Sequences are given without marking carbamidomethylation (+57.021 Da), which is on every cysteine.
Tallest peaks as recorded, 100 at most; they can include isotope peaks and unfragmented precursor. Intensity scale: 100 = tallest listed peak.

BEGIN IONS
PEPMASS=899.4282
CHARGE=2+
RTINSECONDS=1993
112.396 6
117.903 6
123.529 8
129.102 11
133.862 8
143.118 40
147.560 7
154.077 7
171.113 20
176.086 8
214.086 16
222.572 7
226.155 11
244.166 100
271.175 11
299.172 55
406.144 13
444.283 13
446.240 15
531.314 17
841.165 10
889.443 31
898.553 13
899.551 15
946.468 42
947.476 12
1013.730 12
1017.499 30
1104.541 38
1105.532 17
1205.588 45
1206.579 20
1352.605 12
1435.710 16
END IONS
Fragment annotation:
129.102 → y1-H2O
143.118 → a2
171.113 → b2
226.155 → y2-H2O
244.166 → y2
271.175 → a3
299.172 → b3
444.283 → y4
446.240 → b4
531.314 → y5
889.443 → y8
946.468 → y9
947.476 → y9 13C
1017.499 → y10
1104.541 → y11
1205.588 → y12
1352.605 → y13
Proposed sequence: GIQFM[Oxidation]TSAGPCTSSIPK (firm)
Modifications: oxidation on M5
Theoretical neutral mass: 1796.8437 Da
Precursor error: -1.0 ppm
Cleavages seen: 11 of 16
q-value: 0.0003
Protein: Nucleic acid-binding, OB-fold-like protein (At2g40660, Q93VB0)
Taxon: Arabidopsis thaliana
Stretches of unproven order: G1-I2, P10-T12, S14-I15, P16-K17

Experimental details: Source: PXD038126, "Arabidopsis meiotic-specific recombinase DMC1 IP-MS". This one is from Arabidopsis thaliana. Experimental condition: treatment: anti-FLAG immunoprecipitation. Digestion protease: trypsin. Fragmentation was carried out by HCD, with Orbitrap Fusion Lumos as the instrument.